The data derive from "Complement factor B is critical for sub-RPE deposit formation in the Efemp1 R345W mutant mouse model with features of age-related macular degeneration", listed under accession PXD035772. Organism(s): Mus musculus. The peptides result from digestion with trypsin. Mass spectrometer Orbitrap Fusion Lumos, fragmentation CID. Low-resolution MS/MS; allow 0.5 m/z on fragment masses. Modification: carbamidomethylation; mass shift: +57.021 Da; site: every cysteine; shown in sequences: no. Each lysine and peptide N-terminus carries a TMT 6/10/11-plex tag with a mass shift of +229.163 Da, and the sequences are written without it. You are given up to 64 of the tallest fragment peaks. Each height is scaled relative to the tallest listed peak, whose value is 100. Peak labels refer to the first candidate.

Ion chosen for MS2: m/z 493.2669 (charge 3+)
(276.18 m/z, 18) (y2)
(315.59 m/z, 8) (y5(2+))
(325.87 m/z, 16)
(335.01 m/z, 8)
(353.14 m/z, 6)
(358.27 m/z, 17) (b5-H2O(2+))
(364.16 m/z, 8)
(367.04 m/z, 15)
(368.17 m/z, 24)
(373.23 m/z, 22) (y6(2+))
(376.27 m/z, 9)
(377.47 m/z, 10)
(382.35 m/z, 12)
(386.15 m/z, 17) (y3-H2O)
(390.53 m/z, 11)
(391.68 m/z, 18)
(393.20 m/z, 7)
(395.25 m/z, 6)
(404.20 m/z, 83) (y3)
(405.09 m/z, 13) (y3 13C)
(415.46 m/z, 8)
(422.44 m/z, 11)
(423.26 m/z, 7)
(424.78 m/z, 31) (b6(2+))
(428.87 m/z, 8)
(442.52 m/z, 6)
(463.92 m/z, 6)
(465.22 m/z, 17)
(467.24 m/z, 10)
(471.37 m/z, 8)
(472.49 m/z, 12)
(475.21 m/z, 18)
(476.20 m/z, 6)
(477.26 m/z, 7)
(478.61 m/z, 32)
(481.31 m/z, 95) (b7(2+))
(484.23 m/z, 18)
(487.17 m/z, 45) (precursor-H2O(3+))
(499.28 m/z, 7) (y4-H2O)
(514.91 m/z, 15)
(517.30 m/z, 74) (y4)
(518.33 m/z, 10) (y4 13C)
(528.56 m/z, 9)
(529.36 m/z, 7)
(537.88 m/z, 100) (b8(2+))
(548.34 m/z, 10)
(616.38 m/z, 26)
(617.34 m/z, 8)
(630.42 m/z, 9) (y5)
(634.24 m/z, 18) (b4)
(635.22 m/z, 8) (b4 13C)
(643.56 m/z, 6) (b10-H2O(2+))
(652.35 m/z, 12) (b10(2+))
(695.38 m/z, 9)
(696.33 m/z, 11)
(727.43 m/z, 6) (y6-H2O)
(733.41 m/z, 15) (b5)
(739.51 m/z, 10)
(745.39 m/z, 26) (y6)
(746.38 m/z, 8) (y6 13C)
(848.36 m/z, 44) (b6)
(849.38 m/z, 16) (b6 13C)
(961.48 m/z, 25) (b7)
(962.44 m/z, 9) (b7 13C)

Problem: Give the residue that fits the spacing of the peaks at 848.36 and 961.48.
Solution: The separation is 113.12, consistent with leucine or isoleucine (L/I) at residue mass 113.08.

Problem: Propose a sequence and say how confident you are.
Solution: MEGSVDLLQTR (confidence 99%)

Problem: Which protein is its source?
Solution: Cyclic nucleotide-gated channel alpha-1 (Cnga1, P29974), residues 622 to 632.

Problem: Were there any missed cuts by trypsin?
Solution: There are none.

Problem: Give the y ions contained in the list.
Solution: y2, y3, y4, y5 and y6.

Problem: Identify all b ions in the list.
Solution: b4, b5, b6, b7, b8 and b10.